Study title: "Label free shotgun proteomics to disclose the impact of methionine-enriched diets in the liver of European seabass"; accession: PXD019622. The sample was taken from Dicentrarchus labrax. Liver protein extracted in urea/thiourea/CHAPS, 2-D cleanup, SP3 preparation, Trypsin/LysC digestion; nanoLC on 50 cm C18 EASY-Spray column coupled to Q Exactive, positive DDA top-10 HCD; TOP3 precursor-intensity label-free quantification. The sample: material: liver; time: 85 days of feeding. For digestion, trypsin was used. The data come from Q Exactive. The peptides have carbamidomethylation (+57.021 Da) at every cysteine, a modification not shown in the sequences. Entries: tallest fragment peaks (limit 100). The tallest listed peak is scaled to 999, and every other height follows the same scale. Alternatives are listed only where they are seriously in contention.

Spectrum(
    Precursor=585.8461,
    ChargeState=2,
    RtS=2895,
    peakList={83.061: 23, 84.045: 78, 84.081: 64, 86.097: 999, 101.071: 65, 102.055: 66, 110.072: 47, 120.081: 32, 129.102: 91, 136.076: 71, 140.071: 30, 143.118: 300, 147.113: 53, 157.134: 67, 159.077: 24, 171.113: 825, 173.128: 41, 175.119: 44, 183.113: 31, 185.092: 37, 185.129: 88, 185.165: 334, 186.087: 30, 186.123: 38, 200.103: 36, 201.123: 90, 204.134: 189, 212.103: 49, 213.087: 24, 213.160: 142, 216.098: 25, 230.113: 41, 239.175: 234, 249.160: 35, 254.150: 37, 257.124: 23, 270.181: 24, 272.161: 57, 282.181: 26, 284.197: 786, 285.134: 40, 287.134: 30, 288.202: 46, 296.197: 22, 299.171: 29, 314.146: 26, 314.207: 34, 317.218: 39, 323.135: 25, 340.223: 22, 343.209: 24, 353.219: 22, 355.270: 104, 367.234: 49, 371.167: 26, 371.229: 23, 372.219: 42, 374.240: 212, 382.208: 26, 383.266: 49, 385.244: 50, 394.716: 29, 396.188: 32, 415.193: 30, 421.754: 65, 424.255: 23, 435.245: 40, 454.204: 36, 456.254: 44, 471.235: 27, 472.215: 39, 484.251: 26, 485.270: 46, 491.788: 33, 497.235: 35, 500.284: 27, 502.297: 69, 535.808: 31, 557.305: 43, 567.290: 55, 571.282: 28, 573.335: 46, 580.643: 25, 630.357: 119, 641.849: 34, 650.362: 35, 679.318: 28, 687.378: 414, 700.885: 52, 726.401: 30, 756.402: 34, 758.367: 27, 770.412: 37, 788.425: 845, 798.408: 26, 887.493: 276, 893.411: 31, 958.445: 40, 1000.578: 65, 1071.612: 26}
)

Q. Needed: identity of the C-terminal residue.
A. K (lysine).

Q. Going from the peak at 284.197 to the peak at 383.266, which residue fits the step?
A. For a gap of 99.069, the match is valine (V), with residue mass 99.068.

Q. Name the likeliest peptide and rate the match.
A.
#1 VALVTGGAQGIGK (99%)

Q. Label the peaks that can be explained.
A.
- 86.097: immonium L/I
- 788.425: y9
- 171.113: b2
- 284.197: b3
- 687.378: y8
- 185.165: int. LV-28
- 143.118: a2
- 887.493: y10
- 374.240: y4
- 204.134: y2
- 213.160: int. LV
- 630.357: y7
- 355.270: a4
- 129.102: y1-18
- 201.123: int. VT
- 185.129: int. AL
- 84.045: immonium Q-17
- 502.297: y5
- 157.134: int. AL-28
- 101.071: immonium Q
- 1000.578: y11
- 84.081: immonium K-17
- 147.113: y1
- 385.244: int. ALVT
- 383.266: b4
- 485.270: y5-17
- 573.335: y6
- 173.128: int. VT-28
- 435.245: y10-18^2
- 317.218: y3
- 186.123: y2-18
- 770.412: y9-18
- 200.103: int. AQ
- 314.207: int. LVT
- 491.788: y11-18^2
- 183.113: int. VT-18
- 186.087: int. QG
- 287.134: int. TGGA
- 299.171: int. QGI
- 394.716: y9^2
- 314.146: int. GGAQ
- 1071.612: y12
- 216.098: int. TGG
- 159.077: int. TG
- 371.229: int. LVTG
- 257.124: int. GAQ
- 296.197: int. LVT-18

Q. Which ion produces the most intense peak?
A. Peak at m/z 86.097, assigned immonium L/I: the immonium ion of leucine or isoleucine.

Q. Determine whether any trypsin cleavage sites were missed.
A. There are none.

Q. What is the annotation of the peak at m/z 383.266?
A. The peak at m/z 383.266 is assigned to b4, which represents the first 4 residues (VALV), charge 1+.